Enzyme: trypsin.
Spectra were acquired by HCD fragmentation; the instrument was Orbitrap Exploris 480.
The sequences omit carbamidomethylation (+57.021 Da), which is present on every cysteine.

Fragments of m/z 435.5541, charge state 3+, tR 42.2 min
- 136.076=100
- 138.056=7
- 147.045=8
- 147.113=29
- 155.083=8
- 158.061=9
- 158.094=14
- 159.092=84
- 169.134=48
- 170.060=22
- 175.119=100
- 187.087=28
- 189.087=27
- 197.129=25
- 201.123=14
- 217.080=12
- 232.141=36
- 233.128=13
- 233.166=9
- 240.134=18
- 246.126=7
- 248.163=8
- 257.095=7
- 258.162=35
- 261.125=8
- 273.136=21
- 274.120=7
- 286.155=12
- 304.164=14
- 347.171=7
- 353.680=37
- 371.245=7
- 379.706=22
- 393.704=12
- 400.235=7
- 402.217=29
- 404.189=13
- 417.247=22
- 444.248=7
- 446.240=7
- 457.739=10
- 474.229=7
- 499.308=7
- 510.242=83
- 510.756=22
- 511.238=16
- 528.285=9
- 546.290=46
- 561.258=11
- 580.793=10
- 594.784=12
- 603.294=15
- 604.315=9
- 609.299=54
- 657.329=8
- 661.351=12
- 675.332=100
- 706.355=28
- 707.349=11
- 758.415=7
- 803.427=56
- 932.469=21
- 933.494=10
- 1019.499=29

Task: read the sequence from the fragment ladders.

Precursor m/z 435.5541, charge 3+, neutral mass 1303.640 Da.

y ions in order from the C-terminus, measured from water plus a proton (19.018):
y1 175.119: +156.101 = R
y2 304.164: +129.045 = E
y3 417.247: +113.083 = L/I
y4 546.290: +129.043 = E
y5 675.332: +129.042 = E
y6 803.427: +128.095 = K
y7 932.469: +129.042 = E
y8 1019.499: +87.030 = S
From the final y ion to the full peptide (MH+): 285.15 = a gap consistent with E + R, or V + W

That gives {285.15}SEKEELER; these steps do not settle the rest. Leu and Ile weigh the same, so both are written L.

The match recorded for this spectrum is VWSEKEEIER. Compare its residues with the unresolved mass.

The gap of 285.15 is VW, calculated 285.148.
The whole peptide comes to 1303.641 Da, against 1303.640 measured.

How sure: 0.99
Ion assignments:
- y1, 175.119
- y2, 304.164
- y3, 417.247
- y4, 546.290
- y5, 675.332
- y6, 803.427
- y6 2+, 402.217
- y7, 932.469
- y8, 1019.499
- y9 2+, 603.294
- b2, 286.155
- y1-NH3, 158.094
- y6-NH3 2+, 393.704
- y9-NH3 2+, 594.784
- a2, 258.162
- internal WS-CO, 246.126
- internal WS, 274.120
- imm W, 159.092